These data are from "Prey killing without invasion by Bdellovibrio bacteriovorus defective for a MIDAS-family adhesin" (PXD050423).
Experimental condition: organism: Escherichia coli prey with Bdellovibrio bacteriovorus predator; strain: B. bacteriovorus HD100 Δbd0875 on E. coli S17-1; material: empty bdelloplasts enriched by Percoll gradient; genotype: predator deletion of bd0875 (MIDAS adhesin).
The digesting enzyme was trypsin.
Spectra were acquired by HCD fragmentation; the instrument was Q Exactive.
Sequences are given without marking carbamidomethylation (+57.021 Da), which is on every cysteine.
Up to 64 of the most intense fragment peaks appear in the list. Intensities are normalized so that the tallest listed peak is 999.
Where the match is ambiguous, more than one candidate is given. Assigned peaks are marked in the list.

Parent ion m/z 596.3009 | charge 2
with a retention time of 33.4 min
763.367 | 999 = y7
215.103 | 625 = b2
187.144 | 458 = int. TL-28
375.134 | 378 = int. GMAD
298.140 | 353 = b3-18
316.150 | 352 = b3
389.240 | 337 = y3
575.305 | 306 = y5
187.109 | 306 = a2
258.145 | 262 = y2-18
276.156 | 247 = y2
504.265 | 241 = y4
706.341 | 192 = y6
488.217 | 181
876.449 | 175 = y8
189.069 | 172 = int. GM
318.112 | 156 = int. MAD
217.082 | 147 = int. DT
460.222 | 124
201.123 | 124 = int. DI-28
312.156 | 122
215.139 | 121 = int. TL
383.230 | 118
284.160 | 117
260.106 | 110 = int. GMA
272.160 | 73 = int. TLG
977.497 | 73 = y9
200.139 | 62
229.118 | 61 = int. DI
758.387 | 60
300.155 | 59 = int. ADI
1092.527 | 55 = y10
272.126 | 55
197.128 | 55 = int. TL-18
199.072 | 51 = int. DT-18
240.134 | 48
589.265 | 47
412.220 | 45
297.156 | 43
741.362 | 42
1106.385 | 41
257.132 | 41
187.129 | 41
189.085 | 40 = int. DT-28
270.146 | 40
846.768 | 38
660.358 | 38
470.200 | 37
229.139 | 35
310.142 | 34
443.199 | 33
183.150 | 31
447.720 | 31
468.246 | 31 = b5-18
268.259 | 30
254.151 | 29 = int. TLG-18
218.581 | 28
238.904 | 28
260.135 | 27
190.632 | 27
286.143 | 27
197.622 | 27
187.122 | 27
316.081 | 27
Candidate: VDTLGMADIEK
How sure: 0.99
Precursor error: +1.6 ppm
Matched intensity: 79%
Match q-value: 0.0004
Observed mass: 1190.587 Da
Peptide ends: one end was not made by the enzyme
Residues the ladder does not order: E10-K11